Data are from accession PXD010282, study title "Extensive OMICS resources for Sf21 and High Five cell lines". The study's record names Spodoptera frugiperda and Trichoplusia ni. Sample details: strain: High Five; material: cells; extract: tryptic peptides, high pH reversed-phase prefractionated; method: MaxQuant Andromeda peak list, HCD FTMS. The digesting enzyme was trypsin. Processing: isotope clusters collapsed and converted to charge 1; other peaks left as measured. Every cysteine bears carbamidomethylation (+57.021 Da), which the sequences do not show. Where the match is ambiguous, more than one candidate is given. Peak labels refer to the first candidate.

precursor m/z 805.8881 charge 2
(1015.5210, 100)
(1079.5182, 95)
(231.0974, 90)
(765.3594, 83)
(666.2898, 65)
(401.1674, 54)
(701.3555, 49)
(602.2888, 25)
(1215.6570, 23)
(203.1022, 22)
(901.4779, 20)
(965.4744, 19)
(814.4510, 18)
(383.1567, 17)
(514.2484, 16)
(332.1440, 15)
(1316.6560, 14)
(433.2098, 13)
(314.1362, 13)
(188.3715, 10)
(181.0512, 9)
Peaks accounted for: 666.29 (y5), 765.36 (y6 +V), 965.47 (y8 +SI), 1079.52 (y9 +N), 231.10 (b2 +TE), 332.14 (b3 +T), 602.29 (y5-CH4SO), 701.36 (y6-CH4SO), 901.48 (y8-CH4SO), 1015.52 (y9-CH4SO), 314.14 (b3-H2O), 401.17 (b4-H2O), 514.25 (b5-H2O), 203.10 (a2)
Candidates:
* TETSINSIVSEM[+15.9949]QR: 90%
Mods: oxidation on M12
Elemental formula: C64H111N19O27S
Theoretical neutral mass: 1609.7618 Da
Mass error: -0.1 ppm
Backbone bonds with an ion: 6 of 13
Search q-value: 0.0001
Residues the ladder does not order: T1-E2, S4-I5, S7-I8, S10-R14